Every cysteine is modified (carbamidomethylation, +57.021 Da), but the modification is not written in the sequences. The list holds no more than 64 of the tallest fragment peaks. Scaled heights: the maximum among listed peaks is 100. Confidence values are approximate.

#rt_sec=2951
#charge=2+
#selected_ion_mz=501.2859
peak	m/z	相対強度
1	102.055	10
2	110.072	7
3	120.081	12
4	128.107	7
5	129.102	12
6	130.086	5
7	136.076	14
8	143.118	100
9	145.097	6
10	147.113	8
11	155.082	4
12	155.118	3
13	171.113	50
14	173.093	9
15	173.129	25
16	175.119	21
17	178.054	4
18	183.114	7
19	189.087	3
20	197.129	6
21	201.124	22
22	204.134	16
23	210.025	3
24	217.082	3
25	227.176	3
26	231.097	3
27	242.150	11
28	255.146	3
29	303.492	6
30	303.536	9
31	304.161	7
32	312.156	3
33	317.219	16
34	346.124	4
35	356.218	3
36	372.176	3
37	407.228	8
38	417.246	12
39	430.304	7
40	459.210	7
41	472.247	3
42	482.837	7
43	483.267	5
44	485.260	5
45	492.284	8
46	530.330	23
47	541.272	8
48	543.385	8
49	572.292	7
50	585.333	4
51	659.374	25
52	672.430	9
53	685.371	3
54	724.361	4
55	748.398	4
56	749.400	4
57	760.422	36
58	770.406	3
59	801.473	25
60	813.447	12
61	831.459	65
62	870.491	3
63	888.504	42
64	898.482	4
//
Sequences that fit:
- GIATELLER (high)
Precursor mass error: +1.9 ppm; Explained intensity: 54%; Cleavages seen: 7 of 8; Source protein: DEAD/DEAH box helicase (KB449_08100, A0ABT6TF54); Position in protein: 403-411; Observed mass: 1000.557 Da; Stretches of unproven order: G1-I2
Matched peaks: 175.12 (y1), 304.16 (y2), 417.25 (y3), 530.33 (y4), 659.37 (y5), 760.42 (y6), 831.46 (y7), 171.11 (b2), 242.15 (b3), 813.45 (y7-H2O), 407.23 (y7-H2O++), 143.12 (a2), 492.28 (precursor-H2O++), 145.10 (int(AT-CO)), 155.08 (int(AT-H2O)), 173.09 (int(AT)), 227.18 (int(LL)), 231.10 (int(TE)), 356.22 (int(ELL)), 485.26 (int(ELLE)), 102.06 (immonium E)
Another precursor seems to contribute: LSEELLLGK (2+, m/z 501.30): 147.11 (y1), 201.12 (b2), 204.13 (y2), 317.22 (y3), 430.30 (y4), 459.21 (b4), 543.39 (y5), 572.29 (b5), 672.43 (y6), 801.47 (y7), 888.50 (y8)

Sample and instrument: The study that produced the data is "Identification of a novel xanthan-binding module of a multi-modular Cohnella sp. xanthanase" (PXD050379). Taxon: Cohnella sp. The sample: strain: 56 VKM B-36720; genome: JAZDQE000000000; material: culture supernatant (secretome); extract: in-gel tryptic digest. The proteins had been digested by trypsin. Mass spectrometer: Q Exactive HF. Fragmentation method: HCD.